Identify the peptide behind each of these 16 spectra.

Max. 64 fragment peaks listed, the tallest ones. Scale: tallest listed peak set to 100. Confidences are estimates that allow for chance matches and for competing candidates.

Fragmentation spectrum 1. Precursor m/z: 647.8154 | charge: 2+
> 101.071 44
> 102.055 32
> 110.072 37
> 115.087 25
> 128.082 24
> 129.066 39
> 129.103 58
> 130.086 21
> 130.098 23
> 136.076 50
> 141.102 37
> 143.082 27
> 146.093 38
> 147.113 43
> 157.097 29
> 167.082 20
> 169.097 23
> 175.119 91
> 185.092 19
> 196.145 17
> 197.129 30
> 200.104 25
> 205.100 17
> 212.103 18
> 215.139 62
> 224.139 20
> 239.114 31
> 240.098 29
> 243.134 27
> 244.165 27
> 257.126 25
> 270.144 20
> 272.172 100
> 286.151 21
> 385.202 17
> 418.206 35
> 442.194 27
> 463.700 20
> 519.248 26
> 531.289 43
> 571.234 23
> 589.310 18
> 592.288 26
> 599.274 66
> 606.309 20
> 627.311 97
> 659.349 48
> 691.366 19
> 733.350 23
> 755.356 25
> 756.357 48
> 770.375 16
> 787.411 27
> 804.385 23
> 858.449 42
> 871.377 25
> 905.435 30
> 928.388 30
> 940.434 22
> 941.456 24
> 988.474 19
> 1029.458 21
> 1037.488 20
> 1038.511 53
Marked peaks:
- 101.071: a1
- 102.055: imm. E
- 129.103: y1-H2O
- 130.086: y1-NH3
- 136.076: imm. Y
- 147.113: y1
- 239.114: b2-H2O
- 240.098: b2-NH3
- 257.126: b2
- 691.366: y6
- 941.456: y8
- 1038.511: y9
Possible sequences:
#1 QQPSYSSLQEK	0.90
Mods: none; Bonds covered: 4 of 10; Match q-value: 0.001

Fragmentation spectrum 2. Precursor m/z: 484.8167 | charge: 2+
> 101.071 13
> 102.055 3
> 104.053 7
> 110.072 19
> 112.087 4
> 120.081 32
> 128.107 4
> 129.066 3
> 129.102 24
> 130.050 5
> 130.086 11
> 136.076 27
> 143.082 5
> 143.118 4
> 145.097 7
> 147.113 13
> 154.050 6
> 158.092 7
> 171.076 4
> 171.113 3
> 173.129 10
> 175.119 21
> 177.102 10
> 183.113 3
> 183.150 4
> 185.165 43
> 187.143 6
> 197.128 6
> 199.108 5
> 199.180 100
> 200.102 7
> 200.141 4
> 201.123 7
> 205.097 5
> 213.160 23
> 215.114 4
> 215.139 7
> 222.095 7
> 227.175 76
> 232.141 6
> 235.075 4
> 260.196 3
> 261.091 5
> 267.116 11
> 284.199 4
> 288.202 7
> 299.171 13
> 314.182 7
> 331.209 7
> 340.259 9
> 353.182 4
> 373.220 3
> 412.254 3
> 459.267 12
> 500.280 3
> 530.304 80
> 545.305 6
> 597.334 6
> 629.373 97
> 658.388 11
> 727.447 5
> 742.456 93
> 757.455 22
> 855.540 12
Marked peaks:
- 101.071: imm. Q
- 112.087: imm. R-NH3
- 143.118: VA-CO internal
- 158.092: y1-NH3
- 171.113: VA internal
- 175.119: y1
- 185.165: IV-CO internal
- 199.180: a2
- 200.102: AQ internal
- 213.160: IV internal
- 215.114: y2-NH3
- 227.175: b2
- 232.141: y2
- 299.171: VAQ internal
- 314.182: y3-NH3
- 331.209: y3
- 340.259: b3
- 412.254: IVAQ internal
- 459.267: y4
- 530.304: y5
- 629.373: y6
- 742.456: y7
- 855.540: y8
Possible sequences:
#1 LLIVAQVGR	0.99
Mods: none; Bonds covered: 8 of 8; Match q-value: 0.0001

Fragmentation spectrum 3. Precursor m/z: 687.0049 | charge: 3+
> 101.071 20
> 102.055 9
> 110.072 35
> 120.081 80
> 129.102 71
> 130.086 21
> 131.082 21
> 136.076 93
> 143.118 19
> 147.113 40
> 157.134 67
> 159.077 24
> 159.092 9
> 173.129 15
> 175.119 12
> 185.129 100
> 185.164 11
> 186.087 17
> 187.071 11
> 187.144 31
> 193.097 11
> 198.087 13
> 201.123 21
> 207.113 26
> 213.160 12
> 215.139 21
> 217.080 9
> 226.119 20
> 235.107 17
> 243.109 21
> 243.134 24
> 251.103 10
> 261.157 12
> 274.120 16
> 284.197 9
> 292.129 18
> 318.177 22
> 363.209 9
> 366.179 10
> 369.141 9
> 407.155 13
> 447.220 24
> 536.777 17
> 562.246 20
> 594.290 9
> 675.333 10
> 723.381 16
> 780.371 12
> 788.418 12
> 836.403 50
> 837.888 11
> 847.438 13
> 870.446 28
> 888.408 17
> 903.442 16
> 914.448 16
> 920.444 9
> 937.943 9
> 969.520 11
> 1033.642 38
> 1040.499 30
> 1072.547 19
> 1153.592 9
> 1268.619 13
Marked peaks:
- 101.071: imm. Q
- 102.055: imm. E
- 110.072: imm. H
- 129.102: y1-H2O
- 130.086: y1-NH3
- 131.082: y2++
- 136.076: imm. Y
- 147.113: y1
- 157.134: a2
- 159.077: EG-CO internal
- 173.129: VT-CO internal
- 185.129: b2
- 187.071: EG internal
- 201.123: VT internal
- 217.080: TD internal
- 261.157: y2
- 284.197: b3
- 292.129: YQ internal
- 318.177: y3
- 366.179: DIH internal
- 407.155: DYQ internal
- 447.220: y4
- 562.246: y5
- 675.333: y6
- 780.371: y13++
- 788.418: y7
- 837.888: y14++
- 888.408: y15++
- 903.442: y8
- 937.943: y16++
- 1040.499: y9
- 1153.592: y10
- 1268.619: y11
Possible sequences:
#1 LAVTDYQDIHDLIDEGNK	0.99
Mods: none; Bonds covered: 15 of 17; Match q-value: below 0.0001

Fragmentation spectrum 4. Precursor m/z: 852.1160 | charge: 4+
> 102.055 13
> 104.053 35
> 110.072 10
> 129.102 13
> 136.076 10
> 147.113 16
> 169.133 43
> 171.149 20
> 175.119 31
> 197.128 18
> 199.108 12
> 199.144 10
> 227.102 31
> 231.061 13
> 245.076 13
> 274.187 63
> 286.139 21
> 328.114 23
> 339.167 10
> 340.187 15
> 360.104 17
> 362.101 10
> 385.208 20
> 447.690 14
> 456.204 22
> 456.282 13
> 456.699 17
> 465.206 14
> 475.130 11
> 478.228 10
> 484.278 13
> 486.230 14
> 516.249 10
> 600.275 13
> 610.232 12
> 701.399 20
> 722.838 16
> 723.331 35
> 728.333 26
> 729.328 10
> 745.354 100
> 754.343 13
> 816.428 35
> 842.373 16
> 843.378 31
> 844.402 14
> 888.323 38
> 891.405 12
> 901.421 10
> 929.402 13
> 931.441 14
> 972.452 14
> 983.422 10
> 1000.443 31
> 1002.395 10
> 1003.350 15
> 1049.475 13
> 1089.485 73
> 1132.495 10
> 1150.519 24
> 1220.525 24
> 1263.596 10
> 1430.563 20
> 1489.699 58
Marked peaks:
- 102.055: a1
- 104.053: imm. M
- 110.072: imm. H
- 129.102: y1-H2O
- 147.113: y1
- 328.114: DDP internal
- 340.187: PEI internal
- 360.104: DDE internal
- 362.101: MDD internal
- 456.204: b8-H2O++
- 456.699: b8-NH3++
- 465.206: b8++
- 475.130: DDED internal
- 478.228: y4
- 486.230: b4
- 600.275: b5
- 728.333: b6
- 745.354: y13++
- 754.343: y6
- 842.373: b7
- 891.405: y7
- 929.402: b8
- 972.452: a9
- 983.422: b9-NH3
- 1000.443: b9
- 1049.475: y9
- 1132.495: y10-H2O
- 1150.519: y10
- 1263.596: y11
- 1489.699: y13
Possible sequences:
#1 ERAENQNSAMDDEDDPVPEITSAHFEEAMK	0.90
Mods: none; Bonds covered: 14 of 29; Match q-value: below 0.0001

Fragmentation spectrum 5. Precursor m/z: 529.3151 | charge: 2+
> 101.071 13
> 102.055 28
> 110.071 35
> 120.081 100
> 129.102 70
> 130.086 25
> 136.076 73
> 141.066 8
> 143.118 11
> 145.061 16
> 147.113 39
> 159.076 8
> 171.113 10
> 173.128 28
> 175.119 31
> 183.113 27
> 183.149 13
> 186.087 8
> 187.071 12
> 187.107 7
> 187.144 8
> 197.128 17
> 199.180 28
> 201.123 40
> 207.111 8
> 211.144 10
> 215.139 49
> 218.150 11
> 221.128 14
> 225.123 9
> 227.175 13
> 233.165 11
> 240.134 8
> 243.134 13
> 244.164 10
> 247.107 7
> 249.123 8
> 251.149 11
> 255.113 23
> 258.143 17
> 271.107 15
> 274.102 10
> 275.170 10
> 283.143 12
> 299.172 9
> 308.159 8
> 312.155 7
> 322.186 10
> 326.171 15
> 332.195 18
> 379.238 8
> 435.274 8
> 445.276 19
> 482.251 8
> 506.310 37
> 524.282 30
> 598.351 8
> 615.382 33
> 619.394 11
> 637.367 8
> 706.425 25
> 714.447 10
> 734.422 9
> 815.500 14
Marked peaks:
- 101.071: imm. Q
- 102.055: a1
- 129.102: y1-H2O
- 130.086: y1-NH3
- 147.113: y1
- 215.139: a2
- 225.123: b2-H2O
- 243.134: b2
- 258.143: y2-NH3
- 275.170: y2
- 299.172: IGQ internal
- 326.171: b3-H2O
- 332.195: y3
- 445.276: y4
- 598.351: y6-NH3
- 615.382: y6
- 714.447: y7
- 815.500: y8
Possible sequences:
#1 ELTVGIIGQK	0.99
Mods: none; Bonds covered: 7 of 9; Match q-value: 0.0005

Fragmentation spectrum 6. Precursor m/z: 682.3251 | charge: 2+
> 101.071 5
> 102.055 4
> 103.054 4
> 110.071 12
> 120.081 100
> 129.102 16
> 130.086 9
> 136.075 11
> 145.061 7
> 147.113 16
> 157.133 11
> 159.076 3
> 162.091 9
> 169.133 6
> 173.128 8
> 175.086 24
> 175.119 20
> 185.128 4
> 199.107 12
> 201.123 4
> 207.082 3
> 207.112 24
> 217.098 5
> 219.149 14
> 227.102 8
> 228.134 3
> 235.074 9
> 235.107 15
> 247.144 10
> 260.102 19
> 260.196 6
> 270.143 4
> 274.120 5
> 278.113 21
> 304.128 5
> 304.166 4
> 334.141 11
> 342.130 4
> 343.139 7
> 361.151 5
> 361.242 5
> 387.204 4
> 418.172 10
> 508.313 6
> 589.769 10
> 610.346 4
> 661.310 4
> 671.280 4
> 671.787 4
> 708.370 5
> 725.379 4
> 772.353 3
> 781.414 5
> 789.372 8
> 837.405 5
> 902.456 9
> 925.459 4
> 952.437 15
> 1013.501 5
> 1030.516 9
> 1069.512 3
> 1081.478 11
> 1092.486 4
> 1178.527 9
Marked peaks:
- 101.071: imm. Q
- 102.055: imm. E
- 175.119: y1
- 207.082: a2
- 235.074: b2
- 270.143: b3-CH4SO
- 334.141: b3
- 661.310: y5
- 789.372: y6
- 902.456: y7
- 1030.516: y8
Possible sequences:
#1 M(+15.99)SVQIQELEDR	0.90
Mods: oxidation on M1; Bonds covered: 6 of 10; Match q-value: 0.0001

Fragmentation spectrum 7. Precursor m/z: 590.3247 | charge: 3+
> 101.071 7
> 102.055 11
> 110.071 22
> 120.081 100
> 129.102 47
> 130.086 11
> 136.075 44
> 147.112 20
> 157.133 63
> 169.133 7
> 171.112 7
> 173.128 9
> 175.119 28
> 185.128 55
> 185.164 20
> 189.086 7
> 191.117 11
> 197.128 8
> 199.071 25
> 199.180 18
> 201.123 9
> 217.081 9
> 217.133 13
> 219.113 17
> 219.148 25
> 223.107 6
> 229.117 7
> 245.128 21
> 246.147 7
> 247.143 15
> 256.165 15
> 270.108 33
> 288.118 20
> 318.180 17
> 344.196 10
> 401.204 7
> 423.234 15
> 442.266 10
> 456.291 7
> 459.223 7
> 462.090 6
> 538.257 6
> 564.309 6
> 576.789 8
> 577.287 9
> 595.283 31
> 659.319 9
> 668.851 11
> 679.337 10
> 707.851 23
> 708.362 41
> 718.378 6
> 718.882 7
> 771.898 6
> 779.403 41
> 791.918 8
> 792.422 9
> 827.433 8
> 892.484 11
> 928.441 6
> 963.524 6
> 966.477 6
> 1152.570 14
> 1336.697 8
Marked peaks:
- 101.071: imm. Q
- 102.055: imm. E
- 120.081: imm. F
- 169.133: b3-H2O++
- 175.119: y1
- 199.180: a2
- 538.257: y9-NH3++
- 564.309: y4
- 659.319: y11++
- 679.337: y5
- 707.851: y12++
- 771.898: y13++
- 792.422: y6
Possible sequences:
#1 IIKPPQGDQIDEFLR	0.99
Mods: none; Bonds covered: 7 of 14; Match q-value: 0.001

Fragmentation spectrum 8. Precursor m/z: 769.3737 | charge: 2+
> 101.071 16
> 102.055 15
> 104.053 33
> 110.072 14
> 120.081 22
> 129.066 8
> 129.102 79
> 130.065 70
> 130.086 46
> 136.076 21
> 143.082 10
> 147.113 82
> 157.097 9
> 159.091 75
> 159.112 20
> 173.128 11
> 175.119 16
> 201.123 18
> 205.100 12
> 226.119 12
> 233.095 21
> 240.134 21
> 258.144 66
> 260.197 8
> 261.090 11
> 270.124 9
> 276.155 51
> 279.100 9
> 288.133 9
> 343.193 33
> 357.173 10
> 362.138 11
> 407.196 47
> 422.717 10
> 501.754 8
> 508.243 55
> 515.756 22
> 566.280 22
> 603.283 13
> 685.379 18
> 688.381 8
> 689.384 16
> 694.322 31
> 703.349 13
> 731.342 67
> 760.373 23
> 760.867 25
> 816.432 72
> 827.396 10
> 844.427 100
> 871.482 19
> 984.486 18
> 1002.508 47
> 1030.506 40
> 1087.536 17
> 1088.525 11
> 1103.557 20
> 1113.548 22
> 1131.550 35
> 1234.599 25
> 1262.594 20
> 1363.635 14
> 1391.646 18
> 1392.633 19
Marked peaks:
- 101.071: imm. Q
- 102.055: imm. E
- 104.053: imm. M
- 129.102: y1-H2O
- 130.086: y1-NH3
- 147.113: y1
- 159.091: imm. W
- 205.100: TM-CO internal
- 233.095: TM internal
- 258.144: y2-H2O
- 261.090: ME internal
- 270.124: WT-H2O internal
- 276.155: y2
- 288.133: WT internal
- 357.173: b7-H2O++
- 362.138: TME internal
- 407.196: y3
- 422.717: b8++
- 508.243: y4
- 515.756: b9++
- 566.280: b10++
- 603.283: b6
- 694.322: y5
- 703.349: a7
- 731.342: b7
- 760.373: parent-H2O++
- 760.867: parent-NH3++
- 816.432: a8
- 827.396: b8-NH3
- 844.427: b8
- 1002.508: a9
- 1030.506: b9
- 1103.557: a10
- 1113.548: b10-H2O
- 1131.550: b10
- 1234.599: a11
- 1262.594: b11
- 1363.635: y12-H2O
- 1391.646: b12
Possible sequences:
#1 RTNSGSQIWTMEK	0.99
Mods: none; Bonds covered: 7 of 12; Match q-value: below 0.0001

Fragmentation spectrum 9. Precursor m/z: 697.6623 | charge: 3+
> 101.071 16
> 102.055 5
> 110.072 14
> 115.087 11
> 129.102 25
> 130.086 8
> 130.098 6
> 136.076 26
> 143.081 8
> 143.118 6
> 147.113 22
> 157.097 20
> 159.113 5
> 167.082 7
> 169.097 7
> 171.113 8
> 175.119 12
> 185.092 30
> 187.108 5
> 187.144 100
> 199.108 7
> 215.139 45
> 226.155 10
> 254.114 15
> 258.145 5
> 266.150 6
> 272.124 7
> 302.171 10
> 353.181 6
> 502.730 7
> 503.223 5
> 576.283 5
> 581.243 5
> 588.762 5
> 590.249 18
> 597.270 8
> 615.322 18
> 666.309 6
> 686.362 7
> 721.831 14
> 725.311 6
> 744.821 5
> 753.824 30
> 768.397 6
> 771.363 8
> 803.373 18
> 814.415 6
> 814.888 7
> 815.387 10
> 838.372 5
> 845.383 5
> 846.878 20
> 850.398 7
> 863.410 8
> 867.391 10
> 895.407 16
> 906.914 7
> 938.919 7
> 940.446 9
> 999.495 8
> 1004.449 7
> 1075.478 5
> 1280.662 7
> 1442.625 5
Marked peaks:
- 102.055: imm. E
- 110.072: imm. H
- 129.102: y1-H2O
- 130.086: y1-NH3
- 147.113: y1
- 157.097: VG internal
- 167.082: SP-H2O internal
- 185.092: SP internal
- 187.108: y4-NH3++
- 187.144: a2
- 215.139: b2
- 254.114: SPS-H2O internal
- 272.124: SPS internal
- 302.171: b3
- 502.730: y9++
- 588.762: y11++
- 597.270: y18+++
- 666.309: y6
- 721.831: y15-CH4SO++
- 725.311: y14++
- 744.821: y15-H2O++
- 753.824: y15++
- 768.397: b9-H2O
- 771.363: y16-CH4SO++
- 803.373: y16++
- 838.372: y17-NH3++
- 846.878: y17++
- 863.410: y18-CH4SO++
- 867.391: y8
- 895.407: y18++
- 938.919: y19++
- 940.446: y9-CH4SO
- 1004.449: y9
- 1075.478: y10
Possible sequences:
#1 TLSPSVGSGETAHSNEM(+15.99)SGVK	0.99
Mods: oxidation on M17; Bonds covered: 12 of 20; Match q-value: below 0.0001

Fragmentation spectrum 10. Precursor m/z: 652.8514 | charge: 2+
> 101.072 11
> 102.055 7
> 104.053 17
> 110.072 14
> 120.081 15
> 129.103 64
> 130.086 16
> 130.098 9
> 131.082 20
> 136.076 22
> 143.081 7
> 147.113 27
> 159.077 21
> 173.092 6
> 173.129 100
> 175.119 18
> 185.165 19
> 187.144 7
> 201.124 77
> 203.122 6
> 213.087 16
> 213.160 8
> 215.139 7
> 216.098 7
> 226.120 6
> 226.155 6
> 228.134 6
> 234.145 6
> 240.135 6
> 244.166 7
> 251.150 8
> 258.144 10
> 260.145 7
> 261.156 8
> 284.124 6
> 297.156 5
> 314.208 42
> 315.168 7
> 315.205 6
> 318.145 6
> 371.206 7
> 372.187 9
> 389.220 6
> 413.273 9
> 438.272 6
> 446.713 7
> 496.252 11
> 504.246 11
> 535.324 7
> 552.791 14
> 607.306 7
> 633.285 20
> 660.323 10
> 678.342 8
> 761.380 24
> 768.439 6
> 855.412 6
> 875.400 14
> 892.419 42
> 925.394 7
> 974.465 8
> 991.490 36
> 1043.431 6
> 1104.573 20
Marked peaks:
- 101.072: imm. Q
- 102.055: imm. E
- 104.053: imm. M
- 129.103: y1-H2O
- 130.086: y1-NH3
- 147.113: y1
- 173.129: a2
- 185.165: IV-CO internal
- 201.124: b2
- 213.160: IV internal
- 240.135: KE-H2O internal
- 258.144: KE internal
- 260.145: MK internal
- 261.156: y2
- 314.208: b3
- 371.206: y3-H2O
- 372.187: y3-NH3
- 413.273: b4
- 446.713: y7++
- 496.252: y8++
- 504.246: y4
- 552.791: y9++
- 633.285: y5
- 761.380: y6
- 875.400: y7-NH3
- 892.419: y7
- 974.465: y8-NH3
- 991.490: y8
- 1104.573: y9
Possible sequences:
#1 SIIVMKEDQNK	0.90
Mods: none; Bonds covered: 8 of 10; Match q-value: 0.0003

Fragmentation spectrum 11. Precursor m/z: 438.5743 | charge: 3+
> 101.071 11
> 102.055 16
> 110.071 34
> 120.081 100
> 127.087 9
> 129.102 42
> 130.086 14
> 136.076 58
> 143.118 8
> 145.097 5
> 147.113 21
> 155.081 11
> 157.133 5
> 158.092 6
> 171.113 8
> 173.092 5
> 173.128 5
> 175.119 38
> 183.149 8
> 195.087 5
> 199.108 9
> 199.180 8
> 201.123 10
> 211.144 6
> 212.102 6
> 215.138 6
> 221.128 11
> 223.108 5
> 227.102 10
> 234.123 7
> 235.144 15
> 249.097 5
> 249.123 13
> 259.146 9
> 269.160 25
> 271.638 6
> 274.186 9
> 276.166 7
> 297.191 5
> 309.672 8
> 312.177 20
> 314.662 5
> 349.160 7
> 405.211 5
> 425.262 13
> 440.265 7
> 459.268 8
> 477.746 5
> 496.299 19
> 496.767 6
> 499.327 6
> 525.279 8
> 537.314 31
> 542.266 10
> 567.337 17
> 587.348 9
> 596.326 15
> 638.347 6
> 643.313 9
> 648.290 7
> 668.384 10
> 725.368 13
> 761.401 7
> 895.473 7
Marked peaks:
- 110.071: imm. H
- 158.092: y1-NH3
- 171.113: a2
- 175.119: y1
- 199.108: b2
- 312.177: y2
- 314.662: b7-H2O++
- 349.160: PGHG internal
- 425.262: y3
- 496.299: y4
- 567.337: y5
- 668.384: y6
Possible sequences:
#1 TPGHGPVTAALHR	0.99
Mods: none; Bonds covered: 7 of 12; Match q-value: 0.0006

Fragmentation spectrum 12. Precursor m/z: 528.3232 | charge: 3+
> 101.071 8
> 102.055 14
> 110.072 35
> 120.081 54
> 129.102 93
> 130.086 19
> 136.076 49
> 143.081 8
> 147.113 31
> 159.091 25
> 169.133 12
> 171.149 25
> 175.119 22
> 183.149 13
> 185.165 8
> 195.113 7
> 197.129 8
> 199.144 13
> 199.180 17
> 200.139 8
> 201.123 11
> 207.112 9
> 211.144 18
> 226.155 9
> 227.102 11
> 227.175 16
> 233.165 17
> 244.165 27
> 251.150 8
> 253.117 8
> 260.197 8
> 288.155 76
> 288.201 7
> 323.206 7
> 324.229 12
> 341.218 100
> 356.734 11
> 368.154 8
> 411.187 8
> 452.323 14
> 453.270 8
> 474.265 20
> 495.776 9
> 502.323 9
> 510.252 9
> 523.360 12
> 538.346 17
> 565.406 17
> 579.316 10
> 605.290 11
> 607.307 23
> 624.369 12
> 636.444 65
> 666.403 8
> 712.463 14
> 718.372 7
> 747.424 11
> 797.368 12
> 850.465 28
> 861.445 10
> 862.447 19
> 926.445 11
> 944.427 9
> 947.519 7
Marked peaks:
- 102.055: imm. E
- 129.102: y1-H2O
- 130.086: y1-NH3
- 147.113: y1
- 226.155: b2
- 244.165: y2
- 323.206: y3-H2O
- 324.229: PLI internal
- 341.218: y3
- 411.187: PPES internal
- 452.323: b4
- 474.265: y9++
- 510.252: PESPV internal
- 565.406: b5
- 607.307: PPESPV internal
- 624.369: y6
- 636.444: b6
- 850.465: y8
- 947.519: y9
Possible sequences:
#1 KPLILAPPESPVPPK	0.99
Mods: none; Bonds covered: 9 of 14; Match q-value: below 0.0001

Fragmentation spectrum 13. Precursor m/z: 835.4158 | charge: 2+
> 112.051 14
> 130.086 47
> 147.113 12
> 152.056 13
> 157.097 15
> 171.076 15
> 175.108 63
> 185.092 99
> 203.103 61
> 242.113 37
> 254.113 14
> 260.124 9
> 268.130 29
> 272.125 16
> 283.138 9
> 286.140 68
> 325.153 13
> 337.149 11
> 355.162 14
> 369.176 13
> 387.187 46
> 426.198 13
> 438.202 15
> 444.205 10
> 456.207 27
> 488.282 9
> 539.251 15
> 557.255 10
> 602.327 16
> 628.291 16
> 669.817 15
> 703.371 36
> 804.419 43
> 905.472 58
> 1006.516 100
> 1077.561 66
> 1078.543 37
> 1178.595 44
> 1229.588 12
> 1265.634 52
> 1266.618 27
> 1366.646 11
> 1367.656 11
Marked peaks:
- 130.086: y1-NH3
- 147.113: y1
- 175.108: a2
- 185.092: b2-H2O
- 203.103: b2
- 242.113: STA-H2O internal
- 260.124: STA internal
- 286.140: b3-H2O
- 387.187: b4-H2O
- 488.282: y4
- 602.327: y5
- 703.371: y6
- 804.419: y7
- 905.472: y8
- 1006.516: y9
- 1077.561: y10
- 1178.595: y11
- 1265.634: y12
Possible sequences:
#1 TTTTSTATTTTNNNIK	0.99
Mods: none; Bonds covered: 11 of 15; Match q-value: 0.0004

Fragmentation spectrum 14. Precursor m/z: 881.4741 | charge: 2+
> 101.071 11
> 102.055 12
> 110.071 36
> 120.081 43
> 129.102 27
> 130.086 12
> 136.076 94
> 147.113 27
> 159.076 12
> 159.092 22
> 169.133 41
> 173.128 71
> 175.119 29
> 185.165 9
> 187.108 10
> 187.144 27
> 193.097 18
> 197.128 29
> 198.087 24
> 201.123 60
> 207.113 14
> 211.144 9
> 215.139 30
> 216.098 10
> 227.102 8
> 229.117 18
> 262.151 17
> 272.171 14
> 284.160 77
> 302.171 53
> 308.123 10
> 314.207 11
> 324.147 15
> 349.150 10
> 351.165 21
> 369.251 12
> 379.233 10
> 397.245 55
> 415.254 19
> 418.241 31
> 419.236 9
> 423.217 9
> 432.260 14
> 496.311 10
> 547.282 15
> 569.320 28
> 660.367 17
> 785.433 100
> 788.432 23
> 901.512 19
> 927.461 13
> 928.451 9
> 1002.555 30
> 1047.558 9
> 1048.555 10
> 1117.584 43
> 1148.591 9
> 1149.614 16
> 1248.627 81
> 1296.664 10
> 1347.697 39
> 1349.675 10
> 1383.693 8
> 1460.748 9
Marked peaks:
- 101.071: imm. Q
- 102.055: imm. E
- 173.128: a2
- 175.119: y1
- 187.108: VS internal
- 187.144: LT-CO internal
- 197.128: LT-H2O internal
- 201.123: b2
- 215.139: LT internal
- 262.151: y2
- 284.160: b3-H2O
- 302.171: b3
- 314.207: TLV internal
- 397.245: b4-H2O
- 415.254: b4
- 418.241: y4
- 496.311: b5-H2O
- 547.282: y5
- 660.367: y6
- 788.432: y7
- 901.512: y8
- 1002.555: y9
- 1117.584: y10
- 1248.627: y11
- 1347.697: y12
Possible sequences:
#1 SLTLVMDTLQLEGVSR	0.99
Mods: none; Bonds covered: 13 of 15; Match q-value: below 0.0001

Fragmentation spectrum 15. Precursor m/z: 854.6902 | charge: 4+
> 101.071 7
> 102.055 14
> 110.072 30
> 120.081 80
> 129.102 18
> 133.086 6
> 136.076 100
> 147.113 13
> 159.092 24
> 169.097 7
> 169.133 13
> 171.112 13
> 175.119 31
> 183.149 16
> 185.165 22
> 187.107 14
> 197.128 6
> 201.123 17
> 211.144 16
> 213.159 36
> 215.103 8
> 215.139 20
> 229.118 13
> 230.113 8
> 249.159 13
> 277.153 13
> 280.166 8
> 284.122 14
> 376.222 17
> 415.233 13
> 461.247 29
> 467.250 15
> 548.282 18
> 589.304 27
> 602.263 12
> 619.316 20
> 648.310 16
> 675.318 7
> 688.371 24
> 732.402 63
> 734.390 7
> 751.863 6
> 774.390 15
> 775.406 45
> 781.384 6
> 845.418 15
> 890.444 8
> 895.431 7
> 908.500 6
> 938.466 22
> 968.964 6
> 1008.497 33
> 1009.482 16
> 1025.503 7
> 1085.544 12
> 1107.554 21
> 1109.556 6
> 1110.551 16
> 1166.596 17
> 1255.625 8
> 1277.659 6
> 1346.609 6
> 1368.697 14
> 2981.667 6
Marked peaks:
- 101.071: imm. Q
- 102.055: imm. E
- 110.072: imm. H
- 120.081: imm. F
- 136.076: imm. Y
- 169.097: AP internal
- 169.133: PV-CO internal
- 171.112: IG internal
- 175.119: y1
- 183.149: a2
- 187.107: SV internal
- 197.128: PV internal
- 211.144: b2
- 415.233: b8++
- 461.247: y4
- 548.282: b5
- 589.304: y5
- 619.316: y11-H2O++
- 688.371: y6
- 732.402: b7
- 775.406: y7
- 890.444: b18-H2O++
- 895.431: y25+++
- 908.500: b9-H2O
- 938.466: y8
- 1085.544: y9
- 1109.556: b22++
- 1255.625: y11
Possible sequences:
#1 LPEHALAPPSGGDEETPVHIIGLFYSVQSAQR	0.90
Mods: none; Bonds covered: 13 of 31; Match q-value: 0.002

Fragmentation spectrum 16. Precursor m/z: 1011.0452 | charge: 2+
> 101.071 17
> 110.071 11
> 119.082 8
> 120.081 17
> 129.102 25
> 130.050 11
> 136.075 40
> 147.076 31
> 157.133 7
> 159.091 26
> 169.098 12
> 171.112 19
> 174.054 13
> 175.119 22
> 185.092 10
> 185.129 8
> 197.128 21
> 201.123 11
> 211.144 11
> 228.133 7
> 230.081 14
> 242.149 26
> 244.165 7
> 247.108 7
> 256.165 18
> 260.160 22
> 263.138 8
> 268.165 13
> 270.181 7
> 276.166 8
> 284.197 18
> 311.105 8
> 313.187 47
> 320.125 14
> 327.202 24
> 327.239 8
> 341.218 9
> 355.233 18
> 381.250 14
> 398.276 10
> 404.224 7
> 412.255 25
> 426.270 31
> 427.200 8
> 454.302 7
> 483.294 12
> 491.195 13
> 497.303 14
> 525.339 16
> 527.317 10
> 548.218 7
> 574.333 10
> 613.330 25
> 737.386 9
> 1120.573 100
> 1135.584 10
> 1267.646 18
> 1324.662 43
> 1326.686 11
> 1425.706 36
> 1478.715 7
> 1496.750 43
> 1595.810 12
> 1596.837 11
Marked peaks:
- 101.071: imm. Q
- 120.081: imm. F
- 136.075: imm. Y
- 157.133: AI-CO internal
- 171.112: b2
- 175.119: y1
- 185.129: AI internal
- 242.149: LQ internal
- 256.165: AIA internal
- 276.166: y2
- 284.197: b3
- 313.187: AAVA internal
- 327.202: AIAA internal
- 327.239: a4
- 355.233: b4
- 398.276: a5
- 404.224: y3
- 426.270: b5
- 525.339: b6
- 574.333: y5
- 737.386: y6
- 1120.573: y10
- 1267.646: y11
- 1324.662: y12
- 1425.706: y13
- 1496.750: y14
- 1595.810: y15
Possible sequences:
#1 VAIAAVATGFPTGQYGLQTR	0.99
Mods: none; Bonds covered: 14 of 19; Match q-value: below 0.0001

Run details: Species sampled: Drosophila melanogaster. Digest: trypsin. Note that the data were acquired on Q Exactive with HCD fragmentation.